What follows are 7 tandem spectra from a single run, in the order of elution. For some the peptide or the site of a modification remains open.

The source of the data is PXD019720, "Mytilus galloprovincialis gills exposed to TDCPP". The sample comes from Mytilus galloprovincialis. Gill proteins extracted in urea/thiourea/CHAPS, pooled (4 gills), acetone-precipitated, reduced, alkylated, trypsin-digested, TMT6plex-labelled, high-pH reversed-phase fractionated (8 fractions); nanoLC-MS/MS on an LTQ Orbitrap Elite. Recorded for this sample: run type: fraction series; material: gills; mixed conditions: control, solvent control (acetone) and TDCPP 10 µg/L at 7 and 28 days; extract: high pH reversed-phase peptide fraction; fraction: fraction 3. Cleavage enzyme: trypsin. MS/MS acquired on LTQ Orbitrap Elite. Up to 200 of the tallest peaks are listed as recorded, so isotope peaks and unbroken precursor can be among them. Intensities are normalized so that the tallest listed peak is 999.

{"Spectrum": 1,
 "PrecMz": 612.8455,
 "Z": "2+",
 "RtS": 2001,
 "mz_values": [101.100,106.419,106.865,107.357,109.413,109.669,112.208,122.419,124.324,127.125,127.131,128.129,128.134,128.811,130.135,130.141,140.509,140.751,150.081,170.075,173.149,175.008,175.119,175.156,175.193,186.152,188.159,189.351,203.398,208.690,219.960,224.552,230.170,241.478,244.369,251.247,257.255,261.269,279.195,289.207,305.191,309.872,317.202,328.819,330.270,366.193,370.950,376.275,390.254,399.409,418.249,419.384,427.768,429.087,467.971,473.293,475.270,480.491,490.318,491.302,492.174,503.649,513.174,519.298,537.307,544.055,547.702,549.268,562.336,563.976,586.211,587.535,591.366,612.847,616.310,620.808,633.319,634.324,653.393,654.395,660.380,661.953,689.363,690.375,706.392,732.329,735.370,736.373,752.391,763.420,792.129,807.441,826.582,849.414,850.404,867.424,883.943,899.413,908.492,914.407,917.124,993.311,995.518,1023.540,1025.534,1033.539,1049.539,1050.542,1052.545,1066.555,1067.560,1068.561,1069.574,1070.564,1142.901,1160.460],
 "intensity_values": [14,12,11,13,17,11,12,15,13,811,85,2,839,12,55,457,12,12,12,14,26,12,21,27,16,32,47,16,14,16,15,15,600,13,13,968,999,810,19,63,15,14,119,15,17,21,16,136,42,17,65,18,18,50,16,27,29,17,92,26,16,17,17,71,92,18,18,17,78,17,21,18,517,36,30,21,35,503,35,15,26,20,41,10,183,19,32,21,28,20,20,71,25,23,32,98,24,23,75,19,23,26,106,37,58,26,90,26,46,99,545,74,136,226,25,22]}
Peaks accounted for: y(1) +K[TMT6plex] = 376.275; y(2) +N = 490.318; y(3) +T = 591.366; y(4) +N[Deamidated] = 706.392; y(5) +T = 807.441; y(6) +T = 908.492; b(1) +[TMT6plex]-S = 317.202; b(2) +T = 418.249; b(3) +T = 519.298; b(4) +N[Deamidated] = 634.324; b(5) +T = 735.370; b(6) +N = 849.414; y(2)-NH3 = 473.293; y(4)-NH3 = 689.363; b(4)-H2O = 616.310; a(1) = 289.207; a(2) = 390.254; a(3) = 491.302; precursor++ = 612.847; whole tag = 230.170; tag reporter = 127.125; tag reporter = 127.131; tag reporter = 128.129; tag reporter = 128.134; tag reporter = 130.135; tag reporter = 130.141; b(5) iso1 = 736.373
Peptide call: [TMT6plex]-STTN[Deamidated]TNK[TMT6plex]
Probability correct: 0.99
Close rivals: none
Formula: C45[13C]8H91N11[15N]2O19
Matched intensity: 46%

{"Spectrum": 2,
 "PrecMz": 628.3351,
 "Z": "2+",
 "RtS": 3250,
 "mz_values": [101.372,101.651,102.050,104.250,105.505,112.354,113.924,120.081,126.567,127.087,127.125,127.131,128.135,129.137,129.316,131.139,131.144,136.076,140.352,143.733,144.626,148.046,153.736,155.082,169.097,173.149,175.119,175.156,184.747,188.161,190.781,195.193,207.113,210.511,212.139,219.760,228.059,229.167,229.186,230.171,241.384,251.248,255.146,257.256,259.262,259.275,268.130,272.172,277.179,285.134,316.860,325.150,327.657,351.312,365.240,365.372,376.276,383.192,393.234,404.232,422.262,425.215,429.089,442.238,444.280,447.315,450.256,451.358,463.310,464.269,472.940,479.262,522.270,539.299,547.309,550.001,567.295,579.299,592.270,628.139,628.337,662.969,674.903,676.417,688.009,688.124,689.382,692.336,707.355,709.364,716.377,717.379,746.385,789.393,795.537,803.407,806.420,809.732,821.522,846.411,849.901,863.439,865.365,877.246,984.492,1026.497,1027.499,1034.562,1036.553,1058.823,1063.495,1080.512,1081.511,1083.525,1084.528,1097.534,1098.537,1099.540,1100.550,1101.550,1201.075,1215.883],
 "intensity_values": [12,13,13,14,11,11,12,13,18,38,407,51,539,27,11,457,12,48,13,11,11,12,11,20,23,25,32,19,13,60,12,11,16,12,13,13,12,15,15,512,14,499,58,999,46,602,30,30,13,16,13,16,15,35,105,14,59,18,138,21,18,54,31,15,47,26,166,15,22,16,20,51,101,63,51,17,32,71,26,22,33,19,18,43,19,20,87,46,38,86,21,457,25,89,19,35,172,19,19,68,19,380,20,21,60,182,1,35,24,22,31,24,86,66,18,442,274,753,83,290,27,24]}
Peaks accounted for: y(1) +R = 175.119; y(2) +P = 272.172; y(4) +P[Oxidation]G = 442.238; y(5) +P = 539.299; y(7) +P[Oxidation]G = 709.364; y(8) +P = 806.420; y(9) +G = 863.439; b(1) +[TMT6plex]-Y = 393.234; b(2) +G = 450.256; b(3) +P = 547.309; b(5) +P[Oxidation]G = 717.379; b(8) +PP[Oxidation]G = 984.492; y(2)-NH3 = 255.146; y(4)-NH3 = 425.215; y(5)-NH3 = 522.270; y(7)-NH3 = 692.336; y(8)-NH3 = 789.393; y(9)-NH3 = 846.411; a(1) = 365.240; a(2) = 422.262; a(5) = 689.382; precursor++ = 628.337; int. GPP[Oxidation] = 268.130; int. GPP[Oxidation]G = 325.150; imm Y = 136.076; whole tag = 230.171; tag reporter = 127.125; tag reporter = 127.131; tag reporter = 128.135; tag reporter = 129.137; tag reporter = 131.139; tag reporter = 131.144
Peptide call: [TMT6plex]-YGPP[Oxidation]GPP[Oxidation]GPR
Probability correct: 0.75
Close rivals: something else 0.25

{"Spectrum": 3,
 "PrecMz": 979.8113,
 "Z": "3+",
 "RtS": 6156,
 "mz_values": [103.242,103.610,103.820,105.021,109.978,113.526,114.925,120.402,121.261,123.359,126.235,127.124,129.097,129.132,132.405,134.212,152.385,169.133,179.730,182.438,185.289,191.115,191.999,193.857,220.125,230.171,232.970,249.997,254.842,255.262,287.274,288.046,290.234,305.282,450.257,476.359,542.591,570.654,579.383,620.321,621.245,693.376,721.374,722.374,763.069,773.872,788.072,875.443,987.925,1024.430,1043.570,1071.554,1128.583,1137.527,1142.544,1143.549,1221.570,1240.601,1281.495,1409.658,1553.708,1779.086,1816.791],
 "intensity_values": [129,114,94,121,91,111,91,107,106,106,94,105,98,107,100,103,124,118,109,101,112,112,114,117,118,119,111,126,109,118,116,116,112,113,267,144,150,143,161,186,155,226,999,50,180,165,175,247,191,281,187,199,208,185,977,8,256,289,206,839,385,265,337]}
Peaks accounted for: y(12) = 1142.544; y(15) +P[Oxidation]GP = 1409.658; y(17) +GS = 1553.708; b(2) +[TMT6plex]-GY = 450.257; b(4) +P[Oxidation]G = 620.321; b(5) +T = 721.374; b(7) +PG = 875.443; b(9) +PV = 1071.554; b(10) +G = 1128.583; y(13)-H2O = 1221.570; a(5) = 693.376; a(9) = 1043.570; whole tag = 230.171; tag reporter = 127.124; tag reporter = 129.132; b(5) iso1 = 722.374; y(12) iso1 = 1143.549
Peptide call: [TMT6plex]-GYP[Oxidation]GTPGPVGQQGSP[Oxidation]GPP[Oxidation]GPAGEIGSEGR
Probability correct: 0.35
Close rivals: something else 0.65

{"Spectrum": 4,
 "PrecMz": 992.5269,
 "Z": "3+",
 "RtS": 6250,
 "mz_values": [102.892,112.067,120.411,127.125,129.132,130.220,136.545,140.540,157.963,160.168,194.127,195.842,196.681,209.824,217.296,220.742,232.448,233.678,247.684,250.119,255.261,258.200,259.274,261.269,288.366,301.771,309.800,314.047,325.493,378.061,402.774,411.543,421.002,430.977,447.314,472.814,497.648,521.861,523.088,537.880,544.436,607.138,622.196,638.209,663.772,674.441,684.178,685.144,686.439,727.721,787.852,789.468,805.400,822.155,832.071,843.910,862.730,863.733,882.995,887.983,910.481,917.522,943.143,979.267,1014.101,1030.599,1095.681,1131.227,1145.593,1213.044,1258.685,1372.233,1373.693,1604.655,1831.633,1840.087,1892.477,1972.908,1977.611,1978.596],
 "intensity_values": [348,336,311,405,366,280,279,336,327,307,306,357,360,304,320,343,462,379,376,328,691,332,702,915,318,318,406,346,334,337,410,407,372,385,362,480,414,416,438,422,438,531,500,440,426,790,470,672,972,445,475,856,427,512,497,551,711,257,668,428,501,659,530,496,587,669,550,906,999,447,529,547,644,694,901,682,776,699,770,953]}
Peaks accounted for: y(2) +AK[TMT6plex] = 447.314; y(4) +VQ = 674.441; y(5) +D = 789.468; y(6) +Q = 917.522; y(7) +L = 1030.599; b(4) = 686.439; b(8) = 1145.593; b(9) +L = 1258.685; b(10) +D = 1373.693; tag reporter = 127.125; tag reporter = 129.132
Peptide call: K[TMT6plex]SIQTENDLDNTQTQLQDVQAK[TMT6plex]
Probability correct: 0.90
Close rivals: none
Formula: C119[13C]8H213N33[15N]2O46
Matched intensity: 18%

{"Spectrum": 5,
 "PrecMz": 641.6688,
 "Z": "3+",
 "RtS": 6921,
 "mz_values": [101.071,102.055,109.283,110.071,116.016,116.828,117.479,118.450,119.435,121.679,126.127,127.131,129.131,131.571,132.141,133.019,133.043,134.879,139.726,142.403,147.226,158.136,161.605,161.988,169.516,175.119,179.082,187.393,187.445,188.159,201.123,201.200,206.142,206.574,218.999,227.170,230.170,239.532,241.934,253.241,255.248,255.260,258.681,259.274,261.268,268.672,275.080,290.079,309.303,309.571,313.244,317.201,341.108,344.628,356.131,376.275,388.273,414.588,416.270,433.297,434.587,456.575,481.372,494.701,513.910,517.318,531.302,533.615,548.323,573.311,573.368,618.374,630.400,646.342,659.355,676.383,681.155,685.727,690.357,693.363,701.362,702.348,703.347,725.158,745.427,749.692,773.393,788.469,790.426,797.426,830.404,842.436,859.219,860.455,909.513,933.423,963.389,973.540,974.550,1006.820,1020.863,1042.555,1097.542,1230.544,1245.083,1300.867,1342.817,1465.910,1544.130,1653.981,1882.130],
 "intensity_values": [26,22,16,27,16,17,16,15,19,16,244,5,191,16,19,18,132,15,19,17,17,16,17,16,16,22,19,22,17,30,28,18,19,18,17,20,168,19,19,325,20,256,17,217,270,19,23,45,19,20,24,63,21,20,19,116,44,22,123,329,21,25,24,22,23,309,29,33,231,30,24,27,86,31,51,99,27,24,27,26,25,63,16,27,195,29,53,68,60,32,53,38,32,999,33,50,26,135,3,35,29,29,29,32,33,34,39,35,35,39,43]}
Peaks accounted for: y(1) +K[TMT6plex] = 376.275; y(2) +G = 433.297; y(3) +N[Deamidated] = 548.323; y(4) +Q = 676.383; y(5) +N = 790.426; b(1) +[TMT6plex]-S = 317.201; b(2) +V = 416.270; b(3) +T = 517.318; b(4) +I = 630.400; b(5) +D = 745.427; b(6) +D = 860.455; b(7) +I = 973.540; y(3)-NH3 = 531.302; y(4)-NH3 = 659.355; y(5)-NH3 = 773.393; y(6)-NH3 = 933.423; a(2) = 388.273; int. VT = 201.123; int. C[Carbamidomethyl]N = 275.080; imm Q = 101.071; imm C(cam) = 133.043; whole tag = 230.170; tag reporter = 126.127; tag reporter = 127.131; tag reporter = 129.131; b(7) iso1 = 974.550
Peptide call: [TMT6plex]-SVTIDDIC[Carbamidomethyl]NQN[Deamidated]GK[TMT6plex]
Probability correct: 0.99
Close rivals: none
Formula: C74[13C]8H137N19[15N]2O29S
Matched intensity: 55%
Protein match: Uncharacterized protein (MGAL_10B064534, A0A8B6EUQ5)
Protein positions: 133-145
Taxon: Mytilus galloprovincialis

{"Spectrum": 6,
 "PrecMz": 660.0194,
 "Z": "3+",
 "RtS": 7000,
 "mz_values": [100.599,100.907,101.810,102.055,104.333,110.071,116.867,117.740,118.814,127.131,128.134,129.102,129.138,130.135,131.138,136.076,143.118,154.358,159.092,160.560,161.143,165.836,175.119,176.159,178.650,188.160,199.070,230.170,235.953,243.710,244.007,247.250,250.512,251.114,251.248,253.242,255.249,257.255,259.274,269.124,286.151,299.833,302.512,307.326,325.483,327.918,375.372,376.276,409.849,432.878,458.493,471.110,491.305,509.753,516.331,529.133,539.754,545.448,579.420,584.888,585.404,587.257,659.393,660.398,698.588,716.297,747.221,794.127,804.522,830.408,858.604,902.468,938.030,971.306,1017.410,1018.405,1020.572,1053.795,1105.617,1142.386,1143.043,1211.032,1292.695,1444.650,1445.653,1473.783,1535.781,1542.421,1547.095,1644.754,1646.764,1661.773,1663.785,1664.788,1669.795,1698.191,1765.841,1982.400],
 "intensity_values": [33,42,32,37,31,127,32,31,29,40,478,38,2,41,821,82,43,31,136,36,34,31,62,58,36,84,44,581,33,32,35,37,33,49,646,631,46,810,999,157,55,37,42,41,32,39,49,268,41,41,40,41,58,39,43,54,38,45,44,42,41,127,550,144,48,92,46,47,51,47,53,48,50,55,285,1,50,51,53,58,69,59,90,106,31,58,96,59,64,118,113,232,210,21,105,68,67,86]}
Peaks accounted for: y(1) +K[TMT6plex] = 376.276; y(2) +D = 491.305; b(2) +ER = 286.151; b(4) +WD = 587.257; b(5) +E = 716.297; b(7) +WD = 1017.410; b(2)-NH3 = 269.124; a(1) = 102.055; imm W = 159.092; whole tag = 230.170; tag reporter = 127.131; tag reporter = 128.134; tag reporter = 129.138; tag reporter = 130.135; tag reporter = 131.138
Peptide call: ERWDEWDLK[TMT6plex]DK[TMT6plex]
Probability correct: 0.85
Close rivals: something else 0.15
Formula: C84[13C]8H138N20[15N]2O26
Matched intensity: 28%

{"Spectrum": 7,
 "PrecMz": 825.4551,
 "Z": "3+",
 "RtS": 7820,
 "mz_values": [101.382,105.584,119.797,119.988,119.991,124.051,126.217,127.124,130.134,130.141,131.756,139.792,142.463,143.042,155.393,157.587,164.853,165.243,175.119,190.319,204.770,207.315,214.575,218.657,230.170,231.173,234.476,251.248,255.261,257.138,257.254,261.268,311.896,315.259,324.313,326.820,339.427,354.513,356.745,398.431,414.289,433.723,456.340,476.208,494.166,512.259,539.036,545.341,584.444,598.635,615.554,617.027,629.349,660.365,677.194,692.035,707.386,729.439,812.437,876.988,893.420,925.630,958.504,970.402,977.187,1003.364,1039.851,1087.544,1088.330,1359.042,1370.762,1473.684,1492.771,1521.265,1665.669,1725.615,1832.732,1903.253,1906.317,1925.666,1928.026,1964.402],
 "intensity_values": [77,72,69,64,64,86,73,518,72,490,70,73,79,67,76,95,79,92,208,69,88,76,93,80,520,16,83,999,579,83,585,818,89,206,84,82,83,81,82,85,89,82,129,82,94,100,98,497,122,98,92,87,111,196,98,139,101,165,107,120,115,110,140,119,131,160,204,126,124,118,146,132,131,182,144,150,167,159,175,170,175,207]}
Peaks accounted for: y(1) +R = 175.119; y(5) = 545.341; y(6) +N[Deamidated] = 660.365; b(2) +[TMT6plex]-II = 456.340; b(5) +SGE = 729.439; b(7) +ND = 958.504; b(8) +E = 1087.544; y(9)-NH3++ = 629.349; a(1) = 315.259; whole tag = 230.170; tag reporter = 127.124; tag reporter = 130.134; tag reporter = 130.141; whole tag iso1 = 231.173
Peptide call: [TMT6plex]-IISGENDELK[TMT6plex]EQN[Deamidated]GSLLR
Probability correct: 0.60
Close rivals: something else 0.40